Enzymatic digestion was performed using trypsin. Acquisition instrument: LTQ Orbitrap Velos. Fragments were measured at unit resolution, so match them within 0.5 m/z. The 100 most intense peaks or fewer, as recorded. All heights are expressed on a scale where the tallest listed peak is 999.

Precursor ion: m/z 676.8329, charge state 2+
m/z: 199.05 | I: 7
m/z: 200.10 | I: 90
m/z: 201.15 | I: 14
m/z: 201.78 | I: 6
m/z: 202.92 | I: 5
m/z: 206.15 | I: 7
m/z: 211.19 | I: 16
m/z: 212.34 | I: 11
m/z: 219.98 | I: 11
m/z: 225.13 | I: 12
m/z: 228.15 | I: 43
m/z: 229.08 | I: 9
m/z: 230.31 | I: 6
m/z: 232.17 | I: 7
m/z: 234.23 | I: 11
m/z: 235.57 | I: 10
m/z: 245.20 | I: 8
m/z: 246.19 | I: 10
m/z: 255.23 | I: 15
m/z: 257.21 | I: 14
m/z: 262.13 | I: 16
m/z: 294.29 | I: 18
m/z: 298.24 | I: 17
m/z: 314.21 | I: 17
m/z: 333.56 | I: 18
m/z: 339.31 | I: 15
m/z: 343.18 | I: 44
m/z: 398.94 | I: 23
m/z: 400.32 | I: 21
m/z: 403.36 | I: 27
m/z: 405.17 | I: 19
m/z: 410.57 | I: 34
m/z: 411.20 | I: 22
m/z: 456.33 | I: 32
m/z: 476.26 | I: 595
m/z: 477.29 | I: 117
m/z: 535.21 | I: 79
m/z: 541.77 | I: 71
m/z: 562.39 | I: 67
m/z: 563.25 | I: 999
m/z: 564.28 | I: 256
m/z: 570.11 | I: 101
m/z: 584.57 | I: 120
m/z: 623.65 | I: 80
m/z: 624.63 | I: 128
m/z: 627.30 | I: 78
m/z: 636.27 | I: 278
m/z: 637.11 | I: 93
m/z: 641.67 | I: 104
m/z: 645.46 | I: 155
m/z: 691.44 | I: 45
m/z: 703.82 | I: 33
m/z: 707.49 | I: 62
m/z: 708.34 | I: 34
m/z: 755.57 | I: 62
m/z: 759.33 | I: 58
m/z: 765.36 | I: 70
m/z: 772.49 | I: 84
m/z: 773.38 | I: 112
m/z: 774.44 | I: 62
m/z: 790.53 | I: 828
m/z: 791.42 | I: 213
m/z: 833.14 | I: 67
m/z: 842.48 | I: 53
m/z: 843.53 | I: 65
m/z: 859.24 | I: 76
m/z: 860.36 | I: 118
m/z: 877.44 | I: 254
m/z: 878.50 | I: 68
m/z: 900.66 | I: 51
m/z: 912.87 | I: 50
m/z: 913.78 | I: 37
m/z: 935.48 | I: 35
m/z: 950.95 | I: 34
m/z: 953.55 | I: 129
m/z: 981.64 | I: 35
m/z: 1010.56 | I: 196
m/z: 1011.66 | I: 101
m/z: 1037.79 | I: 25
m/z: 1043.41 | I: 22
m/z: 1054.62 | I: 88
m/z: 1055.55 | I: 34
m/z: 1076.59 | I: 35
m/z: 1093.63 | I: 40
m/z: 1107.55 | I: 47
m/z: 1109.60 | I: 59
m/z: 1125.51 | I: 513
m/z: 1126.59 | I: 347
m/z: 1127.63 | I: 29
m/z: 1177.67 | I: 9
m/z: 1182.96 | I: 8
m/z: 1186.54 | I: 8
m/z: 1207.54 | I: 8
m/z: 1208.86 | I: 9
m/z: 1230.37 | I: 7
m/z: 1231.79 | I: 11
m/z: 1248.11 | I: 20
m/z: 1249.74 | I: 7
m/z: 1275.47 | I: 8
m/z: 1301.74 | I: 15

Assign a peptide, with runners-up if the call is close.
NVEGYQVSPFGR
P(correct): 0.98

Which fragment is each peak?
563.25 b5 or y5; 790.53 y7; 476.26 y4; 877.44 b8; 791.42 y7 isotope; 1010.56 y9; 645.46 y6-NH3; 953.55 y8; 860.36 b8-NH3; 773.38 b7-NH3; 1011.66 y9 isotope; 772.49 y7-H2O or b7-H2O; 535.21 a5; 878.50 b8 isotope; 774.44 b7-NH3 isotope; 691.44 b6; 343.18 b3; 1093.63 a10; 935.48 y8-H2O; 400.32 b4

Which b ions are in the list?
b3, b4, b6 and b8.

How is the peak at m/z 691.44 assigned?
m/z 691.44 is identified as b6, representing the first 6 residues (NVEGYQ), charge 1+.

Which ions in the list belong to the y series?
y4, y7, y8 and y9.

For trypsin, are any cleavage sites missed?
No missed sites.